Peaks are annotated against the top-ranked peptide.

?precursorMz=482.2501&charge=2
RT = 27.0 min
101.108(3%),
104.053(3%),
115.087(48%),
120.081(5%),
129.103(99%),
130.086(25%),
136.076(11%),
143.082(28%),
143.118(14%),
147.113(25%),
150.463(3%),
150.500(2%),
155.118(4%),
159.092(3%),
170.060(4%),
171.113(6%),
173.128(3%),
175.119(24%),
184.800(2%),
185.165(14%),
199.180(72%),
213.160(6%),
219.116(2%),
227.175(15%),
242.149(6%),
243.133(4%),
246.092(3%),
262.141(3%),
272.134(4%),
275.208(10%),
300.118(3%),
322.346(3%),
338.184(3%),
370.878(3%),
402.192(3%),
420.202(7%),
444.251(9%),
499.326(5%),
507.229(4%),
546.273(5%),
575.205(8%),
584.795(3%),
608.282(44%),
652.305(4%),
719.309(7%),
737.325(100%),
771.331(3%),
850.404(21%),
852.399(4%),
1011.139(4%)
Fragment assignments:
y(6)	737.325
a(2)	199.180
y(5)	608.282
y(1)	175.119
y(7)	850.404
b(2)	227.175
y(6)-H2O	719.309
y(3)	420.202
y(4)	507.229
y(2)-NH3	272.134
internal IE	243.133
y(3)-H2O	402.192
internal MN	246.092
imm M	104.053
ID: IIETSMNR
Confidence in the match: confident, 99%
PTMs: none
Explained intensity: 45%
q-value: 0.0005
Measured neutral mass: 962.486 Da

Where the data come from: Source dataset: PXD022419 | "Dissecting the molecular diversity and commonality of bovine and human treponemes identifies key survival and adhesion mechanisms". Protease used: trypsin. Spectra from Q Exactive.